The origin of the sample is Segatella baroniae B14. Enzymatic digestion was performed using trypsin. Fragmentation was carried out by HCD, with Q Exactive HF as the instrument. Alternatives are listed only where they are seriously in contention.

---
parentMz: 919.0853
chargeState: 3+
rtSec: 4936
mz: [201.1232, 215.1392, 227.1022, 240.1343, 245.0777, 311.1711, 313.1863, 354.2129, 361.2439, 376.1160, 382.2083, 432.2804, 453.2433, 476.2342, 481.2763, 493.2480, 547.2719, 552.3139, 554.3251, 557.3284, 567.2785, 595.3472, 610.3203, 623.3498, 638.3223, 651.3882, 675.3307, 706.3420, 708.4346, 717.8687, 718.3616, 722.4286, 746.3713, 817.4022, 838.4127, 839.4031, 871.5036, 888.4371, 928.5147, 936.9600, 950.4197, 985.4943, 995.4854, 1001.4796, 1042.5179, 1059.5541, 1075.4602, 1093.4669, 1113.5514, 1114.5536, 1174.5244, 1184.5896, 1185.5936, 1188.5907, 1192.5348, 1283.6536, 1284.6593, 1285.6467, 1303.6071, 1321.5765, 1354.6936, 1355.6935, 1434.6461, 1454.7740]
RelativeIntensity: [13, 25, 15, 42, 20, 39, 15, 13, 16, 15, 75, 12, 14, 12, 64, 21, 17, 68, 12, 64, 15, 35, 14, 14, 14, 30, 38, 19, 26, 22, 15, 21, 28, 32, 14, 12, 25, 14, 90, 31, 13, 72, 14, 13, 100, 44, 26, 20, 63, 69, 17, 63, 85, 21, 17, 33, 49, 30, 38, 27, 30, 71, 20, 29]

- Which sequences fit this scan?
  ELEDEKFSDVEMDEMGYIYATLK - firm, 99%

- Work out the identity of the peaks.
  215.14 [a2+]; 361.24 [y3+]; 376.12 [internal EMD]; 432.28 [y4+]; 595.35 [y5+]; 708.43 [y6+]; 871.50 [y7+]; 928.51 [y8+]; 1042.52 [y9-NH3+]; 1059.55 [y9+]; 1075.46 [b9-H2O+]; 1093.47 [b9+]; 1174.52 [b10-H2O+]; 1188.59 [y10+]; 1192.53 [b10+]; 1303.61 [y11+]; 1321.58 [b11+]; 1434.65 [y12+]

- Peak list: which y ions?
  y3, y4, y5, y6, y7, y8, y9, y10, y11 and y12.